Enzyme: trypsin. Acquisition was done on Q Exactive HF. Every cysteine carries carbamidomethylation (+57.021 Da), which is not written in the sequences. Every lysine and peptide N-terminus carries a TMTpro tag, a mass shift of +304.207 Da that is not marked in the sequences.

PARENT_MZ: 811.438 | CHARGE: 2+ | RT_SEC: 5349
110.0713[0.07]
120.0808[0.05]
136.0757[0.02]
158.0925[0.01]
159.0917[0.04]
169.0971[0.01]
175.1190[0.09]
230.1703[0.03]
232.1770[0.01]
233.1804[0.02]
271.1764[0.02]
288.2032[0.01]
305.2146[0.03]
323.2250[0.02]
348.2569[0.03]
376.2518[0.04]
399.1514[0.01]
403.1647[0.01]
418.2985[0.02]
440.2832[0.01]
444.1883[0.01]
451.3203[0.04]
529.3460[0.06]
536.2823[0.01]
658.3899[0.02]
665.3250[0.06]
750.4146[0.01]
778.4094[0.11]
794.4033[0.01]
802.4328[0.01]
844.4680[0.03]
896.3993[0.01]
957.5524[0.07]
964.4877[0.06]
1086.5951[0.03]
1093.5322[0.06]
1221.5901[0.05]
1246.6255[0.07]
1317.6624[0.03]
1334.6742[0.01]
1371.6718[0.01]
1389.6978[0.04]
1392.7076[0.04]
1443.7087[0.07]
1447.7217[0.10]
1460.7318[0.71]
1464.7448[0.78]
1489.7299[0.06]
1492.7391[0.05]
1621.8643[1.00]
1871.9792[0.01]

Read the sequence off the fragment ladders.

The precursor is at m/z 811.438, its charge is 2+, and its neutral mass is 1620.861 Da.

y series, read from the C-terminus, starting from water plus a proton (19.018):
y1 175.1190: +156.1012 = R
y2 288.2032: +113.0842 = L/I
y4 529.3460: +241.1428 = a gap (could be L/I + Q, in either order)
y5 658.3899: +129.0439 = E
y6 844.4680: +186.0781 = W
y7 957.5524: +113.0844 = L/I
y8 1086.5951: +129.0427 = E
y9 1246.6255: +160.0304 = C(+57.02)
Subtract the last y ion from the whole peptide (MH+): 375.24 = A with the terminal +304.21

b ions in order from the N-terminus, measured from a proton (1.007):
b1 376.2518: +375.2445 = A with the terminal +304.21
b2 536.2823: +160.0305 = C(+57.02)
b3 665.3250: +129.0427 = E
b4 778.4094: +113.0844 = L/I
b5 964.4877: +186.0783 = W
b6 1093.5322: +129.0445 = E
b7 1221.5901: +128.0579 = Q
b8 1334.6742: +113.0841 = L/I
The gap from the last b ion to the whole peptide (MH+, less water) is 269.18, which corresponds to a gap (could be L/I + R, in either order)

The peptide matched here is ACELWEQILR; its mass is calculated as 1620.862 Da. The steps do not tell L from I, so the letters chosen there are not shown by the ladders.

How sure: confident
Labelled peaks: 158.0925 = y1-NH3, 159.0917 = imm(W), 175.1190 = y1, 271.1764 = y2-NH3, 288.2032 = y2, 305.2146 = whole tag, 348.2569 = a1, 376.2518 = b1, 403.1647 = int(CEL), 444.1883 = int(WEQ), 529.3460 = y4, 536.2823 = b2, 658.3899 = y5, 665.3250 = b3, 750.4146 = a4, 778.4094 = b4, 802.4328 = p-H2O++, 844.4680 = y6, 957.5524 = y7, 964.4877 = b5, 1086.5951 = y8, 1093.5322 = b6, 1221.5901 = b7, 1246.6255 = y9, 1334.6742 = b8, 1621.8643 = p